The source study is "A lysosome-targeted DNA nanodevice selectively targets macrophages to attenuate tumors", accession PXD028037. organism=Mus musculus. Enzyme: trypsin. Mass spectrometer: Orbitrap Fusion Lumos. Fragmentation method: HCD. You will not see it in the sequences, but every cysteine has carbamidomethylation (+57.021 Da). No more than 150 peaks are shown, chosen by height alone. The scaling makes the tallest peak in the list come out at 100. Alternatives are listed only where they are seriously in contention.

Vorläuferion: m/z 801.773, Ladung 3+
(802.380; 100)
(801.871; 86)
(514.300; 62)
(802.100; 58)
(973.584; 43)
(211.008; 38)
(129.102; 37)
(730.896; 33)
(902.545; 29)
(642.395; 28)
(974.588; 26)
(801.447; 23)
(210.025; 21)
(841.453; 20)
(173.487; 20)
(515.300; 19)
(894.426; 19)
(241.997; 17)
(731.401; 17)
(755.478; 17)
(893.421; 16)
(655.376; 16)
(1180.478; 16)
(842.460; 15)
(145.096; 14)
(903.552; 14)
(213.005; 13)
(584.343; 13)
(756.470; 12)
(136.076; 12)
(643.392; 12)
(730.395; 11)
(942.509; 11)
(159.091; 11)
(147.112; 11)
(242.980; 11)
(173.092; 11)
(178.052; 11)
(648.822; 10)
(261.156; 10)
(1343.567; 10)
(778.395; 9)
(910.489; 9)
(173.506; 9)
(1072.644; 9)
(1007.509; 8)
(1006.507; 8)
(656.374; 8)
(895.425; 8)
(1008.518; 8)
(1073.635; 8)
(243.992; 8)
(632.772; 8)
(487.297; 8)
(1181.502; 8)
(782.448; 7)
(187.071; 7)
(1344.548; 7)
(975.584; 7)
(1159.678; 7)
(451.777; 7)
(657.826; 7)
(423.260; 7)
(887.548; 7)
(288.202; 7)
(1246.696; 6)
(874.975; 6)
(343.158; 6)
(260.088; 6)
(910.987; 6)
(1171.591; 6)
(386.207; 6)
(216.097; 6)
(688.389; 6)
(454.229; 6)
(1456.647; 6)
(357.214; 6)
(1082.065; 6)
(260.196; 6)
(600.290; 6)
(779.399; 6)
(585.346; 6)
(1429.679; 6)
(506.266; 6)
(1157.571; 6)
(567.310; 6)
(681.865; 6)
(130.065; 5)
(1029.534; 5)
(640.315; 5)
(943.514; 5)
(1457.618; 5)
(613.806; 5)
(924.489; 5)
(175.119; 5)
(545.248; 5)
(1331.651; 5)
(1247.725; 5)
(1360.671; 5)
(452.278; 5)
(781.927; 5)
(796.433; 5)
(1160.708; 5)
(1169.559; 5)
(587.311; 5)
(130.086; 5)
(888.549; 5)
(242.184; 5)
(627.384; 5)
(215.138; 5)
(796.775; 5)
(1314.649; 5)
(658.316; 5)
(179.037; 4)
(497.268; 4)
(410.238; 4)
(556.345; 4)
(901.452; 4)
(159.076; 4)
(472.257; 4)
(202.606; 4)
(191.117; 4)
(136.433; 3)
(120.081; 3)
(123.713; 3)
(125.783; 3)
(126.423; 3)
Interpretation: KIDNIAWTSQSSVAFIKPGVNK (99%)
Modifications: none | Molecular formula: C109H175N29O32 | Matched intensity: 39% | From protein: SLAM family member 5 (Cd84, Q18PI6) | Residues: 48-69 | Observed mass: 2402.297 Da
Fragment matches: immonium F = 120.081 | y1-18 = 129.102 | y1-17 = 130.086 | y1 = 147.112 | immonium W = 159.091 | b2 = 242.184 | y2 = 261.156 | int IDN = 343.158 | b3 = 357.214 | y8^2+ = 451.777 | y8^2+ iso1 = 452.278 | b4-17 = 454.229 | int IAWT = 472.257 | y9^2+ = 487.297 | y5-17 = 497.268 | b9-18^2+ = 506.266 | y5 = 514.300 | y5 iso1 = 515.300 | a5 = 556.345 | b5-17 = 567.310 | b5 = 584.343 | b5 iso1 = 585.346 | b11-18^2+ = 613.806 | a6 = 627.384 | y6 = 642.395 | b6 = 655.376 | b6 iso1 = 656.374 | b12-17^2+ = 657.826 | y7 = 755.478 | y15^2+ = 781.927 | b7 = 841.453 | b7 iso1 = 842.460 | y16^2+ = 874.975 | y8 = 902.545 | y8 iso1 = 903.552 | y17^2+ = 910.489 | y17^2+ iso1 = 910.987 | b8-18 = 924.489 | b8 = 942.509 | b8 iso1 = 943.514 | y9 = 973.584 | y9 iso1 = 974.588 | y9 iso2 = 975.584 | b9 = 1029.534 | y10 = 1072.644 | y11 = 1159.678 | y12 = 1246.696 | b12-17 = 1314.649 | b12 = 1331.651